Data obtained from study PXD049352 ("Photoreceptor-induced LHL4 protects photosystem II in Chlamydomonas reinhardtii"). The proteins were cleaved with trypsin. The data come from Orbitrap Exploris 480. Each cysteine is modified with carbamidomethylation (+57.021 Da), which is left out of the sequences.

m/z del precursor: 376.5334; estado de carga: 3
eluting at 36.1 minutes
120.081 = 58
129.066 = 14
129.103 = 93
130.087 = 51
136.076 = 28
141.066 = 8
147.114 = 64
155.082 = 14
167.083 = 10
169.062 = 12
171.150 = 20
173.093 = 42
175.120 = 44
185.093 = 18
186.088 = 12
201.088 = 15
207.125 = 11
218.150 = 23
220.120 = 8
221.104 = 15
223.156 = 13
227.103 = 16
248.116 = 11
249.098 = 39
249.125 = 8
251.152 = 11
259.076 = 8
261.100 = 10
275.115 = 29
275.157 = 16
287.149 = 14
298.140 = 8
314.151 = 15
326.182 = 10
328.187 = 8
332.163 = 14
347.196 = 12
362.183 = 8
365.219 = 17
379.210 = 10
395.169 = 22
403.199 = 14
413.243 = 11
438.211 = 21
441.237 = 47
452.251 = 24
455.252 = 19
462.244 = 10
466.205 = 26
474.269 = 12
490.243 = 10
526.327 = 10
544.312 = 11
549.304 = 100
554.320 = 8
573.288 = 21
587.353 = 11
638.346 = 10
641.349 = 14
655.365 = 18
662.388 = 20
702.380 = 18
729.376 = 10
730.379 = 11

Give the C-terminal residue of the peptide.
Lysine [K].

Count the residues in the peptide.
Peptide length = 10 residues.

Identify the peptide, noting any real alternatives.
AEQHIPSFAK
Match probability: 99%

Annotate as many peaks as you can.
y1 at 147.114, y2 at 218.150, y3 at 365.219, y4 at 452.251, y5 at 549.304, y5^2 at 275.157, y6 at 662.388, b2 at 201.088, b4 at 466.205, y1-H2O at 129.103, y1-NH3 at 130.087, y8-H2O^2 at 455.252, a2 at 173.093, a4 at 438.211, PSF-H2O internal at 314.151, PSF internal at 332.163, QHI internal at 379.210, EQH internal at 395.169, PSFA internal at 403.199, imm. F at 120.081
Apparently also in the isolation window: RFHLPEAEK, 3+, precursor 376.21. Ions: y3 at 347.196, b3 at 441.237, b4 at 554.320, y5 at 573.288